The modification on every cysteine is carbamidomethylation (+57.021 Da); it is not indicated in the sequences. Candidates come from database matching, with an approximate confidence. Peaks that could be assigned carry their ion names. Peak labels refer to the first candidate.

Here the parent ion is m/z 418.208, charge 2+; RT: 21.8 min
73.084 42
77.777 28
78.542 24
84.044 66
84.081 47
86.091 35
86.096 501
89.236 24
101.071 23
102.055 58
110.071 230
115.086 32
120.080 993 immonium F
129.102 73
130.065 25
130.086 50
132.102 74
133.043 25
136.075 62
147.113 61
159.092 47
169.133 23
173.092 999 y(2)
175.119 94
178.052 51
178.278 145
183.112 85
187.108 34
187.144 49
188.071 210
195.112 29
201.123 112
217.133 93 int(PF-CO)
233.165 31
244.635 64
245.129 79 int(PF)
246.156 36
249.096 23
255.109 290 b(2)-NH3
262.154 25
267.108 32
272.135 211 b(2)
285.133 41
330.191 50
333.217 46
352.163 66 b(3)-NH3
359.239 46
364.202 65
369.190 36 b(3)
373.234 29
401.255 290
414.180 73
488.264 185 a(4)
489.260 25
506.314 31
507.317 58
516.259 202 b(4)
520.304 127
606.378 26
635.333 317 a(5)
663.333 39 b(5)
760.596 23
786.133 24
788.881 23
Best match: DRPFFPG
Est. probability: 75%

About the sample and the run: The sample was taken from Homo sapiens. The study asks how leader and follower cell subpopulations, isolated from a collectively invading cancer cell population by image-guided selection (SaGA), communicate during cooperative invasion. Conditioned media from the two subpopulations were compared by label-free proteomics to define differences in their secreted proteins. Sample conditions: material: conditioned medium; strain: follower subpopulation. Digestion of the proteins employed trypsin. The instrument was Thermo Orbitrap Fusion Lumos Tribrid, and the fragmentation method was HCD.